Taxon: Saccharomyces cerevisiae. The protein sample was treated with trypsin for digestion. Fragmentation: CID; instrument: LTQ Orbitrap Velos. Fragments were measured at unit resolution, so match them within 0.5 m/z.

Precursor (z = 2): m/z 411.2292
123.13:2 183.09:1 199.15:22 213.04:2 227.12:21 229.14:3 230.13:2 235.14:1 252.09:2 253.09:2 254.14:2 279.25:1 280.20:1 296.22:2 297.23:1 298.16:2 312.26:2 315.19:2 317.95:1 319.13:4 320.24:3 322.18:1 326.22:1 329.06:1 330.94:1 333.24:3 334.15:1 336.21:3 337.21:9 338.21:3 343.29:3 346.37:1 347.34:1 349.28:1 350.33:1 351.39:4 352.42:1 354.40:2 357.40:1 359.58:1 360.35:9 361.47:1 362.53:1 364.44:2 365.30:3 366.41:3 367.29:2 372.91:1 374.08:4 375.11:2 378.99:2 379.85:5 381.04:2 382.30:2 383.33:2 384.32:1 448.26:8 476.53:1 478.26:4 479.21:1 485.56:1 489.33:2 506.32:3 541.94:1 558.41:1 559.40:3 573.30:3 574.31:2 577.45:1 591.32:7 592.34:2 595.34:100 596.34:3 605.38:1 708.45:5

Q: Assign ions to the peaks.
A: 333.24: y(3) +SAR, 448.26: y(4) +D, 595.34: y(5) +F, 298.16: y(5)^2, 708.45: y(6) +L, 227.12: b(2) +IL, 489.33: b(4) +FD, 229.14: y(2)-NH3, 199.15: a(2), 596.34: y(5) M+1

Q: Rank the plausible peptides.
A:
  ILFDSAR, very likely, 95%

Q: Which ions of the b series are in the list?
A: b2 and b4.

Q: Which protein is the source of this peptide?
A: Vacuolar protein sorting-associated protein 5 (VPS5, Q92331), residues 159 to 165.